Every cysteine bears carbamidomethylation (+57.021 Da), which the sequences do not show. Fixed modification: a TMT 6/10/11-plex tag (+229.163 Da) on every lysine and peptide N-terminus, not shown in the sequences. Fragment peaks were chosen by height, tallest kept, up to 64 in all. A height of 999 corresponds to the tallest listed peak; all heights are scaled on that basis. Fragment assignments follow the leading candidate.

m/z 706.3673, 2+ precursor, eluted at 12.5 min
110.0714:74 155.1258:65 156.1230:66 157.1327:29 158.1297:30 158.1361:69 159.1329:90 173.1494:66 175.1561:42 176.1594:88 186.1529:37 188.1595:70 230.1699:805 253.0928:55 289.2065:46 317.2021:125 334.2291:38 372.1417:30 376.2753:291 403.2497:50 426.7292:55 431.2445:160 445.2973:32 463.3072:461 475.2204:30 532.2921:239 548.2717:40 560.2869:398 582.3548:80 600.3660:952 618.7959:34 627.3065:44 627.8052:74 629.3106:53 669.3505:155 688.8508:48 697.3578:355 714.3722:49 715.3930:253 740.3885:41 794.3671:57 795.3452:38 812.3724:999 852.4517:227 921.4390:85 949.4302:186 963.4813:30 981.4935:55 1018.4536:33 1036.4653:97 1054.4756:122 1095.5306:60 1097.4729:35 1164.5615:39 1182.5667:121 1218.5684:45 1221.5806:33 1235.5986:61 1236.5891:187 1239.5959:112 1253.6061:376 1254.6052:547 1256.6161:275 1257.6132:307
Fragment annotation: y1 +K (376.2753), y2 +S (463.3072), y3 +H (600.3660), y4 +D (715.3930), y5 +H (852.4517), y5++ (426.7292), y6 +E (981.4935), y7 +N (1095.5306), y7++ (548.2717), b1 +S (317.2021), b2 +N (431.2445), b3 +E (560.2869), b5 +HD (812.3724), b6 +H (949.4302), b6++ (475.2204), b7 +S (1036.4653), y2-H2O (445.2973), y3-H2O (582.3548), y6-H2O (963.4813), b5-H2O (794.3671), b5-NH3 (795.3452), b7-H2O (1018.4536), a1 (289.2065), a2 (403.2497), a3 (532.2921), a6 (921.4390), HD internal (253.0928), immonium H (110.0714), intact tag (230.1699)
Suggested sequence: SNEHDHSK
Est. probability: 0.99
Mods: only the fixed ones; Molecular formula: C53[13C]8H96N16[15N]2O20; Calculated monoisotopic mass: 1410.7257 Da; Mass error: -4.0 ppm; Share of listed intensity explained: 61%; Bond coverage: 7 of 7; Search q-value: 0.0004; Protein's organism: Rattus norvegicus; Residues whose order the peaks leave open: none

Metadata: Organism: Rattus norvegicus. The protein sample was treated with trypsin for digestion. Instrument used: Q Exactive. Fragmentation used: HCD.